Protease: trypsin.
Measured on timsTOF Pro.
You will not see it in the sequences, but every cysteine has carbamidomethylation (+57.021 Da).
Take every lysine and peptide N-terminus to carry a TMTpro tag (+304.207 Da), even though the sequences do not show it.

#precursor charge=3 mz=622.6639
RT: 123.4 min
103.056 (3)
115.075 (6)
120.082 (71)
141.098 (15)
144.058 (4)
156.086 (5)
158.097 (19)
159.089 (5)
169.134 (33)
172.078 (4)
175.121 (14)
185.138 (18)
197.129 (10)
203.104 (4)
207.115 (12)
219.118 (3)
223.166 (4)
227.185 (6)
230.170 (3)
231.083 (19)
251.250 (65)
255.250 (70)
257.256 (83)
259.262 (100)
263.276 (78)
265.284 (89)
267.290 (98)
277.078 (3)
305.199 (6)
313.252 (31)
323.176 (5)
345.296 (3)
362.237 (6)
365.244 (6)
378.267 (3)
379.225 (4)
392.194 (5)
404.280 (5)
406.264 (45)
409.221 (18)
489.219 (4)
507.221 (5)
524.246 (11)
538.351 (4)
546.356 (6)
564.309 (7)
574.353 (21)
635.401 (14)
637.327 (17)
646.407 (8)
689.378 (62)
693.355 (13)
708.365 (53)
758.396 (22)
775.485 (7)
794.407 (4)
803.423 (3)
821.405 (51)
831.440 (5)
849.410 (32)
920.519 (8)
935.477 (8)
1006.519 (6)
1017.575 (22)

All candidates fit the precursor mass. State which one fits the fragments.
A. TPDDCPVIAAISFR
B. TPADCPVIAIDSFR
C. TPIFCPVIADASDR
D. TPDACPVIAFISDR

Option B.

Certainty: 0.99
Fragment annotation: 120.08 -> immonium F, 175.12 -> y1, 378.27 -> a1, 392.19 -> y3-NH3, 406.26 -> b1, 409.22 -> y3, 507.22 -> y4-NH3, 524.25 -> y4, 546.36 -> a3, 574.35 -> b3, 637.33 -> y5, 689.38 -> b4, 708.37 -> y6, 849.41 -> b5, 920.52 -> y8, 1017.58 -> y9